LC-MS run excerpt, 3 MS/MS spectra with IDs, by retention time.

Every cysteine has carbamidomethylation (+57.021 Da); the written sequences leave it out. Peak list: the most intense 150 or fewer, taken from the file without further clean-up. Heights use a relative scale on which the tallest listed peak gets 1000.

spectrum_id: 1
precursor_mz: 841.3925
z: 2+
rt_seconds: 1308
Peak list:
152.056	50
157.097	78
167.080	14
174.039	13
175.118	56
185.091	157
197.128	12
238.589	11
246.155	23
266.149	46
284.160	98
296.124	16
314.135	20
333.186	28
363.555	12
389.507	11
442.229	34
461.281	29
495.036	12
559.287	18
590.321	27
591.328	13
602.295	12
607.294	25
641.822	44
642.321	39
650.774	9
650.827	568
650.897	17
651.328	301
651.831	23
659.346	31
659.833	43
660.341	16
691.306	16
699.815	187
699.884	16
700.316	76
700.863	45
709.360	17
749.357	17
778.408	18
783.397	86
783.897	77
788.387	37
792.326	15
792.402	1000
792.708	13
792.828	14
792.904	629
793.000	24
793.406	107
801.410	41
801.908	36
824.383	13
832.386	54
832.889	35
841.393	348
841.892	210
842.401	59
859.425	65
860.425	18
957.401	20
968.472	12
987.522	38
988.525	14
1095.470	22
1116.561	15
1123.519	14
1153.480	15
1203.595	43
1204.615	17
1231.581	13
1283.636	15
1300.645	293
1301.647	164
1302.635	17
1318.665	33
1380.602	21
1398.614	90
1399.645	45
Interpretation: SPVPSEKAES[+79.9663]EKSAR, firm, 99%
Intensity explained: 85% | Bonds covered: 8 of 14 | Protein: Neurofilament protein (NF220, Q25388)
Matched peaks: 157.10 a2; 167.08 b2-H2O; 175.12 y1; 185.09 b2; 197.13 int PV; 246.16 y2; 266.15 b3-H2O; 284.16 b3; 296.12 int PSE-H2O; 314.14 int PSE; 333.19 y3; 442.23 int PSEK; 461.28 y4; 590.32 y5; 591.33 y5 M+1; 602.30 y11-H3PO4++; 650.83 y12-H3PO4++; 651.33 y12-H3PO4++ M+1; 651.83 y12-H3PO4++ M+2; 659.35 y6-H3PO4; 691.31 y12-NH3++; 699.82 y12++; 700.32 y12++ M+1; 778.41 b8-H2O; 788.39 y7-H3PO4; 792.40 precursor-H3PO4++; 792.90 precursor-H3PO4++ M+1; 793.41 precursor-H3PO4++ M+2; 832.39 precursor-H2O++; 832.89 precursor-H2O++ M+1; 841.39 precursor++; 841.89 precursor++ M+1; 842.40 precursor++ M+2; 859.43 y8-H3PO4; 860.43 y8-H3PO4 M+1; 957.40 y8; 987.52 y9-H3PO4; 988.53 y9-H3PO4 M+1; 1116.56 y10-H3PO4; 1123.52 b11-H3PO4; 1203.60 y11-H3PO4; 1300.65 y12-H3PO4; 1301.65 y12-H3PO4 M+1; 1380.60 y12-H2O; 1398.61 y12

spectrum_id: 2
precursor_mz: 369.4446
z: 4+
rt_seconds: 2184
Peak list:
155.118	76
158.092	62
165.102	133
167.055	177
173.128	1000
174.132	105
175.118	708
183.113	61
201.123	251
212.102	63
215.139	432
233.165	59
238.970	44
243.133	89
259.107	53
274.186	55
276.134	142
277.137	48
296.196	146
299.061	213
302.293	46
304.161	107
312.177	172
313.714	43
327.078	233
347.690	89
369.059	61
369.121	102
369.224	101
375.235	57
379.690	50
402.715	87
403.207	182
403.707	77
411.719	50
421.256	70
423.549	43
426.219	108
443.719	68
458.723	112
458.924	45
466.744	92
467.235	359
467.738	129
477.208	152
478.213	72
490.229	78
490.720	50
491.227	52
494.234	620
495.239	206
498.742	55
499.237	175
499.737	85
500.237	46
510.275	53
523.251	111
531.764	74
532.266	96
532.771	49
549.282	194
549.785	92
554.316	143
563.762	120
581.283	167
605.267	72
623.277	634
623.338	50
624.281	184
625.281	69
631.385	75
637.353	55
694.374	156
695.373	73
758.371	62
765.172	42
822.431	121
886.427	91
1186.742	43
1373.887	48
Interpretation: LSLFQQGM[+15.9949]KNHR, firm, 98%
Intensity explained: 40% | Bonds covered: 8 of 11 | Protein: Sodium/potassium-transporting ATPase subunit alpha (A4LAB2)
Matched peaks: 158.09 y1-NH3; 173.13 a2; 174.13 a2 M+1; 175.12 y1; 183.11 b2-H2O; 201.12 b2; 296.20 b3-H2O; 312.18 y2; 347.69 y6-CH4SO++; 379.69 y6++; 411.72 y7-CH4SO++; 426.22 y3; 443.72 y7++; 499.24 y8-NH3++; 499.74 y8-NH3++ M+1; 500.24 y8-NH3++ M+2; 549.28 y9-CH4SO++; 549.79 y9-CH4SO++ M+1; 554.32 y4; 581.28 y9++; 637.35 y5-CH4SO; 694.37 y6-CH4SO; 695.37 y6-CH4SO M+1; 758.37 y6; 822.43 y7-CH4SO; 886.43 y7

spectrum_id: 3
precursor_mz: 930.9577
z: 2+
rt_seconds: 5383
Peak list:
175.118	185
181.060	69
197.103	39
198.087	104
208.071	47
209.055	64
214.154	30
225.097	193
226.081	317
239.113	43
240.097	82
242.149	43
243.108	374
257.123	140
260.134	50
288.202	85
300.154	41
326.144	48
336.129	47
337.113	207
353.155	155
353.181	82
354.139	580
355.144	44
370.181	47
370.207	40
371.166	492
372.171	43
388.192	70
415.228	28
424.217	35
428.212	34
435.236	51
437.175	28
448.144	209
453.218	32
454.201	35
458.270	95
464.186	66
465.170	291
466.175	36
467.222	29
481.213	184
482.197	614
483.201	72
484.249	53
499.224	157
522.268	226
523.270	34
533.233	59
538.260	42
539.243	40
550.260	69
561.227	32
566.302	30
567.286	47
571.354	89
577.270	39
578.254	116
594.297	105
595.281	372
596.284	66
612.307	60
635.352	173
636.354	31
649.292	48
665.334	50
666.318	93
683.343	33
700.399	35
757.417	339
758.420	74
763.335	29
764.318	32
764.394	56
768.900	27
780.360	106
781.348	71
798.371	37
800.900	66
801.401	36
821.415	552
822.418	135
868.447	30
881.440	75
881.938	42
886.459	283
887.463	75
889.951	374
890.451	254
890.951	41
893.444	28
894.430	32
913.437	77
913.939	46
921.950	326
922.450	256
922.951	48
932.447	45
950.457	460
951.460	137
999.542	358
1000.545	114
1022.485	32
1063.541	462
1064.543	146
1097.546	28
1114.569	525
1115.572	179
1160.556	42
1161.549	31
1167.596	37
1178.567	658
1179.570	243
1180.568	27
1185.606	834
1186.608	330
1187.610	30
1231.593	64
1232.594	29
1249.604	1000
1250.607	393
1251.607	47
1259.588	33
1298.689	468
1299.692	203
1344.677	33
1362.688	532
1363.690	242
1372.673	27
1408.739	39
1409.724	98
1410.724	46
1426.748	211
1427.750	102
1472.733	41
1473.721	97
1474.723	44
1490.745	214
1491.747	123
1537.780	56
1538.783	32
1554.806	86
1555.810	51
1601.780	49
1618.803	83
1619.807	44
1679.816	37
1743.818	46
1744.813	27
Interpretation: QNQQLADLEGEISM[+15.9949]LR, firm, 99%
Intensity explained: 81% | Bonds covered: 14 of 15
Matched peaks: 175.12 y1; 214.15 int QL-CO; 225.10 b2-H2O; 226.08 b2-NH3; 242.15 int QL; 243.11 b2; 257.12 int QQ; 288.20 y2; 300.15 int LAD; 353.16 b3-H2O; 354.14 b3-NH3; 355.14 b3-NH3 M+1; 370.21 int QQL; 371.17 b3; 372.17 b3 M+1; 428.21 int QLAD; 435.24 y3; 458.27 y4-CH4SO; 467.22 y8-NH3++; 481.21 b4-H2O; 482.20 b4-NH3; 483.20 b4-NH3 M+1; 484.25 int NQQL; 499.22 b4; 522.27 y4; 523.27 y4 M+1; 571.35 y5-CH4SO; 594.30 b5-H2O; 595.28 b5-NH3; 596.28 b5-NH3 M+1; 612.31 b5; 635.35 y5; 636.35 y5 M+1; 665.33 b6-H2O; 666.32 b6-NH3; 683.34 b6; 700.40 y6-CH4SO; 757.42 y7-CH4SO; 758.42 y7-CH4SO M+1; 764.39 y6; 780.36 b7-H2O; 781.35 b7-NH3; 798.37 b7; 800.90 y14-H2O++; 801.40 y14-H2O++ M+1; 821.42 y7; 822.42 y7 M+1; 886.46 y8-CH4SO; 887.46 y8-CH4SO M+1; 893.44 b8-H2O; 894.43 b8-NH3; 921.95 precursor-H2O++; 922.45 precursor-H2O++ M+1; 922.95 precursor-H2O++ M+2; 950.46 y8; 951.46 y8 M+1; 999.54 y9-CH4SO; 1000.55 y9-CH4SO M+1; 1022.49 b9-H2O; 1063.54 y9; 1064.54 y9 M+1; 1114.57 y10-CH4SO; 1115.57 y10-CH4SO M+1; 1160.56 y10-H2O; 1161.55 y10-H2O M+1; 1178.57 y10; 1179.57 y10 M+1; 1180.57 y10 M+2; 1185.61 y11-CH4SO; 1186.61 y11-CH4SO M+1; 1187.61 y11-CH4SO M+2; 1231.59 y11-H2O; 1232.59 y11-H2O M+1; 1249.60 y11; 1250.61 y11 M+1; 1251.61 y11 M+2; 1298.69 y12-CH4SO; 1299.69 y12-CH4SO M+1; 1344.68 y12-H2O; 1362.69 y12; 1363.69 y12 M+1; 1426.75 y13-CH4SO; 1427.75 y13-CH4SO M+1; 1472.73 y13-H2O; 1473.72 y13-NH3; 1474.72 y13-NH3 M+1; 1490.75 y13; 1491.75 y13 M+1; 1554.81 y14-CH4SO; 1555.81 y14-CH4SO M+1; 1601.78 y14-NH3; 1618.80 y14; 1619.81 y14 M+1

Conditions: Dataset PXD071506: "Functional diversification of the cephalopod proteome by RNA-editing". Species listed for the study: Homo sapiens and Doryteuthis pealeii. The study examines how extensive ADAR-mediated RNA editing (protein recoding) in the squid Doryteuthis pealeii reshapes the proteome, covering protein abundance, stability, subcellular localization, post-translational modifications and enzyme activity. It uses multi-protease abundance proteomics, phosphoproteomics and solvent-shift assays, with follow-up functional work on edited variants of the E3 ligase MARCHF5. The peptides come from proteins digested with trypsin. Instrument = Orbitrap Exploris 480; fragmentation = HCD.